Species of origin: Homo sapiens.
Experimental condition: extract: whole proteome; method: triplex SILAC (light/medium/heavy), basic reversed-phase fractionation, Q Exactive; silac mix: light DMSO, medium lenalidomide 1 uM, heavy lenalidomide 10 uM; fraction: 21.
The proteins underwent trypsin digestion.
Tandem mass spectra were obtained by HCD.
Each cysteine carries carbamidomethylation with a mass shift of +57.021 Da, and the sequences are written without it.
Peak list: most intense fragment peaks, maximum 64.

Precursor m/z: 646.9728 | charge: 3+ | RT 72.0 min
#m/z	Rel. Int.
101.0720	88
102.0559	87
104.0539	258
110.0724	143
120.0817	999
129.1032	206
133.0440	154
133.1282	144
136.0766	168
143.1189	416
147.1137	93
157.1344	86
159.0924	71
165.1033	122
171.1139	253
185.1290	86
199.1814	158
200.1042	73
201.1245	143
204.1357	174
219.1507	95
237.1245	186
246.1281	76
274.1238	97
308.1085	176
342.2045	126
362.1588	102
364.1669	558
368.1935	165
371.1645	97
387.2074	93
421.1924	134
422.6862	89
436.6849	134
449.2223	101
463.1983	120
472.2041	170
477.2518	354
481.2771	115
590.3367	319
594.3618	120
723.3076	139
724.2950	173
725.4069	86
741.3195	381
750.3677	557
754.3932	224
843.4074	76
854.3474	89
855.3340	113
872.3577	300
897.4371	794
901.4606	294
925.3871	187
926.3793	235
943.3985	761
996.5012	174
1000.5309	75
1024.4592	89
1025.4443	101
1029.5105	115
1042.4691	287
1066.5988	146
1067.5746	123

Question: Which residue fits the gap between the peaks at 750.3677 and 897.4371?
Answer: gap=147.0694; residue=phenylalanine (F); residue mass=147.0684

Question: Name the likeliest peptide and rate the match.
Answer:
#1 QTHTGTDMAVFCLLCGK (99%)

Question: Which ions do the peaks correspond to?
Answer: 101.0720 -> a1, 104.0539 -> immonium M, 110.0724 -> immonium H, 120.0817 -> immonium F, 129.1032 -> y1-18, 133.0440 -> immonium C(cam), 143.1189 -> AV-28 internal, 147.1137 -> y1, 171.1139 -> AV internal, 204.1357 -> y2, 246.1281 -> CL-28 internal, 274.1238 -> CL internal, 308.1085 -> FC internal, 362.1588 -> b7-18^2, 364.1669 -> y3, 371.1645 -> b7^2, 387.2074 -> CLL internal, 421.1924 -> FCL internal, 436.6849 -> b8^2, 449.2223 -> y7^2, 463.1983 -> b9-18^2, 472.2041 -> b9^2, 477.2518 -> y4, 590.3367 -> y5, 723.3076 -> b7-18, 724.2950 -> b7-17, 741.3195 -> b7, 750.3677 -> y6, 854.3474 -> b8-18, 855.3340 -> b8-17, 872.3577 -> b8, 897.4371 -> y7, 925.3871 -> b9-18, 926.3793 -> b9-17, 943.3985 -> b9, 996.5012 -> y8, 1024.4592 -> b10-18, 1025.4443 -> b10-17, 1042.4691 -> b10

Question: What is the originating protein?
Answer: Zinc finger and BTB domain-containing protein 16 (ZBTB16, Q05516), residues 481 to 497.